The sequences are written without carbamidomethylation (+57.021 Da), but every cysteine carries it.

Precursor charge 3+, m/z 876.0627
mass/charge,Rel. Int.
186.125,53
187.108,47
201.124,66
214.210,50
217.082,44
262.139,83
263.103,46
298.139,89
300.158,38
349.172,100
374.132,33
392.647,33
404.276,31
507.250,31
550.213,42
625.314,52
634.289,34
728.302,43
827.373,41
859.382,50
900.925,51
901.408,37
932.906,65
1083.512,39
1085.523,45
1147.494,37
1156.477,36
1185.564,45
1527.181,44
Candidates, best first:
1. VSEFDAIFYVGGHGPM[Oxidation]YDLYSDK 90%
Mods: oxidation on M16 | Chemical formula: C121H168N26O38S | Monoisotopic mass: 2625.1734 Da | Share of listed intensity explained: 50% | Bond coverage: 8 of 22 | From protein: D-lactate dehydratase (ASPBRDRAFT_55425, A0A1L9UKH0) | Position in protein: 92-114 | Organism: Aspergillus brasiliensis | Precursor neutral mass: 2625.166 Da
Identified fragments: 187.108 = b2, 217.082 = int. SE, 262.139 = y2, 263.103 = int. FD, 298.139 = b3-H2O, 349.172 = y3, 625.314 = y5, 728.302 = y13 2+, 827.373 = y15-CH4SO 2+, 859.382 = y15 2+, 932.906 = y16 2+, 1147.494 = y9

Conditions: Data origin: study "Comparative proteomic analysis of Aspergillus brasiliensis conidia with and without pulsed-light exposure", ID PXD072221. Species: Aspergillus brasiliensis CBS 101740. Sample conditions: strain: CBS 101740; material: conidia; treatment: pulsed light; dose: 1.24 J/cm2. Protein digestion was performed with trypsin. The peptides were measured on Q Exactive HF.